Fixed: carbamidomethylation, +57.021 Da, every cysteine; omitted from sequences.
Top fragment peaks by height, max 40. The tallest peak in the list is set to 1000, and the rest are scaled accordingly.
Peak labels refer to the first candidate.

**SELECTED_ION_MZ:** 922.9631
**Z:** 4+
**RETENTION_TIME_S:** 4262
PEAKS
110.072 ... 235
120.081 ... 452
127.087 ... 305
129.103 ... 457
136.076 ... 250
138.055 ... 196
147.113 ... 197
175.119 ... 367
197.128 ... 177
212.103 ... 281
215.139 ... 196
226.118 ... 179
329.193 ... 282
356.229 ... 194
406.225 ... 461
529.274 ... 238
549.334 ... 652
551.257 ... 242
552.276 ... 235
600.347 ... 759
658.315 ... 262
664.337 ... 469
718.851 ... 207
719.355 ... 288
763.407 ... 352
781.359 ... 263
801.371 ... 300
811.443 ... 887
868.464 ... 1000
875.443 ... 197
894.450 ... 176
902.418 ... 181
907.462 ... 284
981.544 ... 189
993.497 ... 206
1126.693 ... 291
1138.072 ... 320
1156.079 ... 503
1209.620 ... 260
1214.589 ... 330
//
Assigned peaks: 110.072 is H immonium | 120.081 is F immonium | 136.076 is Y immonium | 175.119 is y1 | 197.128 is internal TL-18 | 212.103 is internal PN | 215.139 is internal TL | 406.225 is y7(2+) | 600.347 is y5 | 811.443 is y7 | 868.464 is y8 | 875.443 is b8-18 | 981.544 is y9 | 993.497 is y19(2+) | 1156.079 is y22(2+)
Sequence: [+43.0058]-QDHGLIVSGPSKDPDLASGHGPYSFTLGPNPTVQR with an M+1 precursor
Estimated probability: 60%
Alternatives: something else (40%)
Neutral mass: 3687.823 Da (M+1 peak)

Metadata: Sample: Homo sapiens. Recorded for this sample: material: kidney tissue; method: LC-MS/MS, Q Exactive HF. Protein cleavage by trypsin. Note that fragmentation was by HCD.